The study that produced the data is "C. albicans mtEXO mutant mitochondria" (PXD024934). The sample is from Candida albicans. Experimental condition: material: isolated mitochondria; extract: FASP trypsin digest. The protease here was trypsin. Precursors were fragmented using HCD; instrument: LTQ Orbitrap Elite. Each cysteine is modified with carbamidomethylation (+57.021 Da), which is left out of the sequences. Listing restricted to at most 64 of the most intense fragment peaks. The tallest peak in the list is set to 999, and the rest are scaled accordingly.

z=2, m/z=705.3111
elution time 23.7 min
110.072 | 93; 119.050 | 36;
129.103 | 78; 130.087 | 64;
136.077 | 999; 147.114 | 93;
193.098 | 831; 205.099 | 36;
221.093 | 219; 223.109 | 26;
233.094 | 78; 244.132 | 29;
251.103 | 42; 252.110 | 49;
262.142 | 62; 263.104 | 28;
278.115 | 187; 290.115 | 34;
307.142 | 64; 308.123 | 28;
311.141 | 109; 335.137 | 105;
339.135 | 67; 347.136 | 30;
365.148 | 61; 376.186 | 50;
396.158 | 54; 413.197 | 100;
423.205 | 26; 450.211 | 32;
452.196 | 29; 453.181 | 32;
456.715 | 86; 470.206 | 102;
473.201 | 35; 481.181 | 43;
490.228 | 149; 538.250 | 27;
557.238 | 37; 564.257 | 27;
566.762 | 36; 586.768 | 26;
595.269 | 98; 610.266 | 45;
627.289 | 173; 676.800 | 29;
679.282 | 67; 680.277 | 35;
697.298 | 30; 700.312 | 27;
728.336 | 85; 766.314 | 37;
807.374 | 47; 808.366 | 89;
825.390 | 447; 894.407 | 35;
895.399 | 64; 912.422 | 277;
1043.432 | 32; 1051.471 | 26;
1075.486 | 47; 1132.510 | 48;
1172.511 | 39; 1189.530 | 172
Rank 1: GYGGYSPTHNNDK (0.99)
Mods: none | Formula: C60H84N18O22 | Error: +4.9 ppm | Matched intensity: 86% | Backbone bonds with an ion: 12 of 12 | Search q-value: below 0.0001 | Protein's organism: Candida albicans | Precursor neutral mass: 1408.608 Da
Interpreted peaks: imm(H) (110.072) | y1-H2O+ (129.103) | y1-NH3+ (130.087) | imm(Y) (136.077) | y1+ (147.114) | a2+ (193.098) | b2+ (221.093) | internal-YS-CO (223.109) | internal-YS-H2O (233.094) | y2-H2O+ (244.132) | internal-YS (251.103) | internal-HN (252.110) | y2+ (262.142) | b3+ (278.115) | a4+ (307.142) | b4+ (335.137) | internal-GGYS (365.148) | y3+ (376.186) | y7++ (413.197) | internal-PTHN (450.211) | y8++ (456.715) | y4-NH3+ (473.201) | internal-HNND (481.181) | y4+ (490.228) | y9++ (538.250) | internal-PTHNN (564.257) | y10++ (566.762) | y11++ (595.269) | y5-NH3+ (610.266) | y5+ (627.289) | y12++ (676.800) | internal-PTHNND (679.282) | y6+ (728.336) | y7-H2O+ (807.374) | y7-NH3+ (808.366) | y7+ (825.390) | y8-H2O+ (894.407) | y8-NH3+ (895.399) | y8+ (912.422) | y9+ (1075.486) | y10+ (1132.510) | y11-NH3+ (1172.511) | y11+ (1189.530)